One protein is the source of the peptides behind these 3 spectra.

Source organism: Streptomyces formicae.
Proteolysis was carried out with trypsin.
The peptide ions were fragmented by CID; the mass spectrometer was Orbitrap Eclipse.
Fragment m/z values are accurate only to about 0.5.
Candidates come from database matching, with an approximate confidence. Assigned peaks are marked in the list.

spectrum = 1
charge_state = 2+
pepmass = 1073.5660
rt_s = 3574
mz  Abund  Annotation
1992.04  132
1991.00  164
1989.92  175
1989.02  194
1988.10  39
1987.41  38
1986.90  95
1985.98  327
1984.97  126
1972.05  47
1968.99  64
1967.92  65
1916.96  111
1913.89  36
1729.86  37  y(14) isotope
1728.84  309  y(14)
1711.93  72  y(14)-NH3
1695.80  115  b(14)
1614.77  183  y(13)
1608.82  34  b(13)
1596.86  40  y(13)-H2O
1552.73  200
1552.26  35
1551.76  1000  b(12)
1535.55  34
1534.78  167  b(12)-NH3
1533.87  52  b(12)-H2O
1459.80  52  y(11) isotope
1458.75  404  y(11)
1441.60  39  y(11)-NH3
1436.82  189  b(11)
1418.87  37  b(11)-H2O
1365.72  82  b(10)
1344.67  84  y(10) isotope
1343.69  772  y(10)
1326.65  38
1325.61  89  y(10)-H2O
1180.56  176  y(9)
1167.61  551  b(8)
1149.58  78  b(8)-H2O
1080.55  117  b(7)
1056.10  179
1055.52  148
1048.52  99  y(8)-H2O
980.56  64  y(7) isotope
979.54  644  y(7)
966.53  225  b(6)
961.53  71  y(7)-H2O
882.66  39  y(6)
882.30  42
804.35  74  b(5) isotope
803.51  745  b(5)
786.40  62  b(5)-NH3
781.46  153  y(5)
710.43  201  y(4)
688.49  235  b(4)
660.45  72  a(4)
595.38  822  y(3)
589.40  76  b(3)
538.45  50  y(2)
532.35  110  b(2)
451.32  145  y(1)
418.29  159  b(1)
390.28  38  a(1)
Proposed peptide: [TMTpro]-INGVDYNSPTADGSK[TMTpro]
Reliability: 99%

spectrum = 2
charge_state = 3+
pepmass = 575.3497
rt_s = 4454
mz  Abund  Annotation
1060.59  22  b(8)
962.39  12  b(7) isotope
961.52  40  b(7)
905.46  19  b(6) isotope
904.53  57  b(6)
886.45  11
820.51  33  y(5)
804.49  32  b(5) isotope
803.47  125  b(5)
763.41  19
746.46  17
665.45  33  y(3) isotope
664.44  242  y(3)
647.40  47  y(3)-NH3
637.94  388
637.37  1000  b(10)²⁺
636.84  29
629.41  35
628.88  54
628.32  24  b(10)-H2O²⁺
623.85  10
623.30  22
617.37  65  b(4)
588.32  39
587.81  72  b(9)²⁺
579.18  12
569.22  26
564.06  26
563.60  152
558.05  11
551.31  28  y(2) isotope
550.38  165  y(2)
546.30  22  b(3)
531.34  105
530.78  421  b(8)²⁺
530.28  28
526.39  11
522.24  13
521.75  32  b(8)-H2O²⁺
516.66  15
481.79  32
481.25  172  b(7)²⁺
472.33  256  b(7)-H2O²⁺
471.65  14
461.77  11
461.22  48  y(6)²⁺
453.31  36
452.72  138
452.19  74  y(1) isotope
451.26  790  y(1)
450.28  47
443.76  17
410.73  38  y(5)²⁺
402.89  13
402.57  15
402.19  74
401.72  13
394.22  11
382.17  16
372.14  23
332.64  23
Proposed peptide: [TMTpro]-VAAAWTGVNVK[TMTpro]
Reliability: 99%

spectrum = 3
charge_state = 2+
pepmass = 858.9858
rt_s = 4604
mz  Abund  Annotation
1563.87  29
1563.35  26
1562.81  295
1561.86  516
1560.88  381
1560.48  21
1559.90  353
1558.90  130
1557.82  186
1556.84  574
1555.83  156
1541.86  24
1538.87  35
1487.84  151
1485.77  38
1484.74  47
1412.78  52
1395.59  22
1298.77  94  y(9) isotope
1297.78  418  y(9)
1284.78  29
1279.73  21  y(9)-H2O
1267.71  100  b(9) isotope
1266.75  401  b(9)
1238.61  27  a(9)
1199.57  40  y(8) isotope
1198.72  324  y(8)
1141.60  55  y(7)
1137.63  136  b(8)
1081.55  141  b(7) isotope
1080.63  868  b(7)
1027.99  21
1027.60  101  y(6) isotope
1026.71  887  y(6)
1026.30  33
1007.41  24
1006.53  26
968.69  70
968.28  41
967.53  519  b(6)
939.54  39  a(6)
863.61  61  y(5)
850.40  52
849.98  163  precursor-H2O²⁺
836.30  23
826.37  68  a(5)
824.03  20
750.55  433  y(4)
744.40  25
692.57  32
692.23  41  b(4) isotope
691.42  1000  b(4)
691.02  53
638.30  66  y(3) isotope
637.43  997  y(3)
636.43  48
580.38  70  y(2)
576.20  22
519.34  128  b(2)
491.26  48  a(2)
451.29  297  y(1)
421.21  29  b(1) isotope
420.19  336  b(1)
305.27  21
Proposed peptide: [TMTpro]-DVGDYLIGEK[TMTpro]
Reliability: 99%

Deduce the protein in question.
Neutral metalloproteinase (KY5_0630c, A0A291Q2C1).

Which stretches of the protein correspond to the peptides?
DVGDYLIGEK (400-409), INGVDYNSPTADGSK (467-481), VAAAWTGVNVK (533-543).

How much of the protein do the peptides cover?
7% coverage, from 36 of 543 residues.